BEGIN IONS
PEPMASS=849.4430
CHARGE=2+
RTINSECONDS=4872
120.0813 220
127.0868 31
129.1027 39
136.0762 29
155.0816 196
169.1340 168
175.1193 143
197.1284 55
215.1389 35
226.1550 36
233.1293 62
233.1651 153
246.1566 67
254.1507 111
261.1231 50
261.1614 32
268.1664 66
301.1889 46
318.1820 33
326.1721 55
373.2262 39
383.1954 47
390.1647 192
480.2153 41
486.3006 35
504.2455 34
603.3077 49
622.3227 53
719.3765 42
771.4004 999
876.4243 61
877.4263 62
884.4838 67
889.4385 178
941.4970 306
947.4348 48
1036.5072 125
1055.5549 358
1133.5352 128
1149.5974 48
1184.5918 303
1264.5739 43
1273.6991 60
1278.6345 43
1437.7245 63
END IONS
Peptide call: LFGPVENGLPAVEEAR [99%]
Modifications: none
Molecular formula: C76H120N20O24
Theoretical neutral mass: 1696.8784 Da
Error: -4.1 ppm
Matched intensity: 71%
Bonds covered: 11 of 15
Species: Paracoccus denitrificans
Measured neutral mass: 1696.871 Da
Order not fixed by the main ion series: L1-F2, P4-V5, P10-A11
Assigned peaks: 120.0813 [Imm-F], 127.0868 [int GP-CO], 155.0816 [int GP], 169.1340 [int PV-CO], 175.1193 [y1], 197.1284 [int PV], 233.1651 [a2], 246.1566 [y2], 254.1507 [int GPV], 261.1614 [b2], 268.1664 [int GLP], 318.1820 [b3], 326.1721 [int PVE], 383.1954 [int GPVE], 504.2455 [y4], 603.3077 [y5], 719.3765 [y14²⁺], 771.4004 [y7], 884.4838 [y8], 941.4970 [y9], 1055.5549 [y10], 1184.5918 [y11], 1437.7245 [y14]

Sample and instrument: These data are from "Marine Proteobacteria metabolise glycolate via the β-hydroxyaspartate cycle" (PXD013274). The sample was obtained from Paracoccus denitrificans PD1222. Conditions of this sample: strain: PD1222; material: cells; time: mid-exponential phase; extract: SDS lysate, tryptic peptides (SP3). Enzyme: trypsin. Acquisition was done on Q Exactive.